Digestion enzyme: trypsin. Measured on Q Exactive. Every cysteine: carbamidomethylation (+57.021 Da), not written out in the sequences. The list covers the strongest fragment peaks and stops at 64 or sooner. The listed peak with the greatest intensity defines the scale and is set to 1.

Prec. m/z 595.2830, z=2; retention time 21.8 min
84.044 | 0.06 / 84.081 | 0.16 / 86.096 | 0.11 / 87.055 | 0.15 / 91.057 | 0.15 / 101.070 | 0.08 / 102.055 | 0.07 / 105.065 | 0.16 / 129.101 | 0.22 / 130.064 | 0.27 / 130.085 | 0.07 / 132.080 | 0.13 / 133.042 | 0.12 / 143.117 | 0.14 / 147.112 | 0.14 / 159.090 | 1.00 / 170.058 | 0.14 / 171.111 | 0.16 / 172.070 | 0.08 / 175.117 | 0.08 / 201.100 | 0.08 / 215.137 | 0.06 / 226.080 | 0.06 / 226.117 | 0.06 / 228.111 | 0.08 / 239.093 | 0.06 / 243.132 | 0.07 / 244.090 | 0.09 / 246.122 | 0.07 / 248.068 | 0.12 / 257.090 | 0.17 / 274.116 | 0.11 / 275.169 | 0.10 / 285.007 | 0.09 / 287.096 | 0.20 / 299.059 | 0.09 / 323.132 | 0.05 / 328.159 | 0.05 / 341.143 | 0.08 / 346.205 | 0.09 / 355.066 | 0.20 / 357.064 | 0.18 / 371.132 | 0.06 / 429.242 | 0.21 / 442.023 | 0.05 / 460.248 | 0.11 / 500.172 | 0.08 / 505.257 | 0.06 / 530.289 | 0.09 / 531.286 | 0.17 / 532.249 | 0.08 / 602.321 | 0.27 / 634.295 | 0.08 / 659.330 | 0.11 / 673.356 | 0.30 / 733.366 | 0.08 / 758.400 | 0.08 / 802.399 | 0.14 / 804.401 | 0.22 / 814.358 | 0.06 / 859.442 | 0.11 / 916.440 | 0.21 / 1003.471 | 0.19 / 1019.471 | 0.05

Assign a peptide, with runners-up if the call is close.
WSNEAAANAQK (99%)

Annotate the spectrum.
84.044,E-H2O immonium
84.081,K-NH3 immonium
87.055,N immonium
101.070,Q immonium
102.055,E immonium
129.101,y(1)-H2O+
130.085,y(1)-NH3+
147.112,y(1)+
159.090,W immonium
246.122,a(2)+
274.116,b(2)+
275.169,y(2)+
328.159,AAAN internal
346.205,y(3)+
371.132,b(3)-NH3+
460.248,y(4)+
500.172,b(4)-NH3+
531.286,y(5)+
602.321,y(6)+
673.356,y(7)+
802.399,y(8)+
916.440,y(9)+
1003.471,y(10)+

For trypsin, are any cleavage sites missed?
Zero missed sites.